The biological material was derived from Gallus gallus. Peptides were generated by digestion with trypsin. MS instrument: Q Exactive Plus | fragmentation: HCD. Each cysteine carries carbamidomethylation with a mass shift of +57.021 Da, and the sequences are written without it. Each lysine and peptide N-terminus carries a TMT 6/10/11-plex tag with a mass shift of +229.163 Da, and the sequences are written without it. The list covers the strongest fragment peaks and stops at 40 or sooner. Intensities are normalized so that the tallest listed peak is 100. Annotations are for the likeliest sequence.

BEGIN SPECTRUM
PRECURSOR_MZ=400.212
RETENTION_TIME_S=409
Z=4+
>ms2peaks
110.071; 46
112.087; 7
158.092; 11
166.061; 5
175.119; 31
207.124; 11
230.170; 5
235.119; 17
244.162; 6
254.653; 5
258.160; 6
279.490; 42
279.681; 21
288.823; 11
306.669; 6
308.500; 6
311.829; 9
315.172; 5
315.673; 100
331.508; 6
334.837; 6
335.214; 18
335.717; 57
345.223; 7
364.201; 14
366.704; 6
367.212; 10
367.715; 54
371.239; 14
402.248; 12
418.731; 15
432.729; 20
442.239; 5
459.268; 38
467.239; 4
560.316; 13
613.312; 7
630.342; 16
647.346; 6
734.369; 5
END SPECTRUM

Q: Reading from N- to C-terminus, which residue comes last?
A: Arginine, i.e. R.

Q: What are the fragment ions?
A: b3++ = 315.67, imm H = 110.07, y5 = 459.27, y1 = 175.12, b5++ = 432.73, internal PH = 235.12, b3 = 630.34, b4++ = 364.20, y6 = 560.32, y4 = 402.25, internal PH-CO = 207.12, y1-NH3 = 158.09, b5+++ = 288.82, b3-NH3 = 613.31, y3 = 345.22, imm R-NH3 = 112.09, b2++ = 258.16, y7 = 647.35, b3-H2O++ = 306.67, tag ion = 230.17, y5-NH3 = 442.24, y7-H2O++ = 315.17, b6-H2O++ = 467.24

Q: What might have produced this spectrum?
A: REDPHSSTGGGLR, 0.99

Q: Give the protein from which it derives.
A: G-patch domain and KOW motifs-containing protein (GPKOW, A0A8V0XD71), residues 234 to 246.

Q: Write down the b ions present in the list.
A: b2, b3, b4 and b5.

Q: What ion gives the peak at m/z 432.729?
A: The peak at m/z 432.729 is assigned to b5++, which represents the first 5 residues (REDPH), charge 2+.